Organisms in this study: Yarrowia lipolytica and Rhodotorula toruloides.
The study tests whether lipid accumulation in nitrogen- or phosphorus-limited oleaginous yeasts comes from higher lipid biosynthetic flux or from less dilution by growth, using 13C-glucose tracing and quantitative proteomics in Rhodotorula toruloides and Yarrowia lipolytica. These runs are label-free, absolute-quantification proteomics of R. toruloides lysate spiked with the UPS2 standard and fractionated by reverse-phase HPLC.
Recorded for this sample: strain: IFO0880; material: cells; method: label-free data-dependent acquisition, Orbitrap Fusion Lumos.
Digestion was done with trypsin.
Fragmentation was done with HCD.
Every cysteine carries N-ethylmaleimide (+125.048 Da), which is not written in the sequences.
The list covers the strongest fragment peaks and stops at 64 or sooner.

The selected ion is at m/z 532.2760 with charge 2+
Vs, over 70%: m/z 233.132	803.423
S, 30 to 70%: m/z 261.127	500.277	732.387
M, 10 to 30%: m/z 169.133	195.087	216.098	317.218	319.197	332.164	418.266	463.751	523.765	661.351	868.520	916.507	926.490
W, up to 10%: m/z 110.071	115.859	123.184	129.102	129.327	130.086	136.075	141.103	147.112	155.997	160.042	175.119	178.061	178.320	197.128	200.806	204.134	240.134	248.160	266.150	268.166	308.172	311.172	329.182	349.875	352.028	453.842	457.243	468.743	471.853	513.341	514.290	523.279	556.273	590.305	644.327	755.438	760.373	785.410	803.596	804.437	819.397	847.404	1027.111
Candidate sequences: {"M(ox)LAAQDVATK": "99%"}
Molecular formula: C44H78N12O16S
Calculated mass: 1062.5379 Da
Explained intensity: 68%
Bonds covered: 8 of 9
Neutral mass: 1062.537 Da
Residues whose order the peaks leave open: Q5-D6
Assigned peaks: 803.423 y8; 233.132 a2; 732.387 y7; 500.277 p-64^2; 261.127 b2; 332.164 b3; 916.507 y9; 661.351 y6; 319.197 y3; 418.266 y4; 523.765 p-17^2; 248.160 y2; 147.112 y1; 197.128 b2-64; 268.166 b3-64; 129.102 y1-18; 644.327 y6-17; 130.086 y1-17; 785.410 y8-18